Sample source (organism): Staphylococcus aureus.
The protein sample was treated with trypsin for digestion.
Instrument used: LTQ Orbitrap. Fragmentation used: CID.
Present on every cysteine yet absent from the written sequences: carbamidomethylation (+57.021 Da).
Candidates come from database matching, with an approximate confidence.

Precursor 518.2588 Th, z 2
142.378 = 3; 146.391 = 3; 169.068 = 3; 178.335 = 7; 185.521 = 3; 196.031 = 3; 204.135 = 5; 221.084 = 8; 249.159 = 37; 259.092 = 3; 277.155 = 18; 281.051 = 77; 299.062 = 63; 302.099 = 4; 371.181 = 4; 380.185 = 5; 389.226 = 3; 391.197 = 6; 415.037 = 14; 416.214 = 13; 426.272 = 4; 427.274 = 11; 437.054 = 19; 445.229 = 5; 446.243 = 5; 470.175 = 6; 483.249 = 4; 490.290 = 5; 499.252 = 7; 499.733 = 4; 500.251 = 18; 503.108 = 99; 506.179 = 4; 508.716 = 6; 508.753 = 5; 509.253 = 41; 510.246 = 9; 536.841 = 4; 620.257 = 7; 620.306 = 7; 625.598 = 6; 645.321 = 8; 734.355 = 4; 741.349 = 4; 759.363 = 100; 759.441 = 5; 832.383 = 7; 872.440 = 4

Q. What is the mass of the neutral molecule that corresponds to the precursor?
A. The neutral mass is 1034.503 Da, from (m/z − 1.00728) × 2.

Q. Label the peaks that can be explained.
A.
- 759.363: y7
- 509.253: prec-H2O 2+
- 249.159: a2
- 277.155: b2
- 416.214: y4
- 645.321: y6
- 620.306: b5
- 499.252: y5-H2O
- 832.383: b7
- 391.197: b3
- 380.185: y7 2+
- 204.135: y2
- 371.181: y7-H2O 2+
- 872.440: y8
- 741.349: y7-H2O

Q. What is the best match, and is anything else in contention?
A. YINQTPDGK (98%)

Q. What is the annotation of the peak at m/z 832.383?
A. The ion b7 gives the peak at m/z 832.383; it corresponds to the first 7 residues (YINQTPD), charge 1+.